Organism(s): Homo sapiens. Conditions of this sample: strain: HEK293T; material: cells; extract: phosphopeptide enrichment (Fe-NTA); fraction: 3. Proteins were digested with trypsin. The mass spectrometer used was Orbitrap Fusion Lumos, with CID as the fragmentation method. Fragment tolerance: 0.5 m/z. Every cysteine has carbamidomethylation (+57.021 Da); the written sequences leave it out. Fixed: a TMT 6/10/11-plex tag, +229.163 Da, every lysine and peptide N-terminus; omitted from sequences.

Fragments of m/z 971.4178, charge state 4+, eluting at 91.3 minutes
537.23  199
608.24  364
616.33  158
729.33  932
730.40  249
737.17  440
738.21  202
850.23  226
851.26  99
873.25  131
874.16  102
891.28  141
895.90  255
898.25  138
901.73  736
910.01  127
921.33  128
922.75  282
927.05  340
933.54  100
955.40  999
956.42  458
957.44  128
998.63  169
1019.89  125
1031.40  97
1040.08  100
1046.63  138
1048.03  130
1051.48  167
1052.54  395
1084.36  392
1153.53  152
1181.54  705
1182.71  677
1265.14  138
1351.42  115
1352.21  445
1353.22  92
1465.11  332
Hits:
* VTDALPEPEPPGAMAAS(ph)EDEEEEEEALEAM(ox)QSR | probable, 90%
Mods: phosphorylation on S17 and oxidation on M30 | Chemical formula: C154[13C]4H250N38[15N]O68PS2 | Calculated monoisotopic mass: 3881.6587 Da | Precursor mass error: -4.3 ppm | Matched intensity: 51% | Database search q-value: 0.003 | Protein: Charged multivesicular body protein 3 (CHMP3, Q9Y3E7) | Position in protein: 184-216 | Taxon: Homo sapiens | Neutral mass: 3881.642 Da
Peak identities:
- 537.23: y4
- 608.24: y5 +A
- 737.17: y6 +E
- 850.23: y7 +L
- 921.33: y8 +A
- 1351.42: y24++
- 616.33: b4
- 729.33: b5 +L
- 955.40: b7 +PE
- 1052.54: b8 +P
- 1181.54: b9 +E
- 1153.53: a9
- 730.40: b5 isotope
- 738.21: y6 isotope
- 851.26: y7 isotope
- 956.42: b7 isotope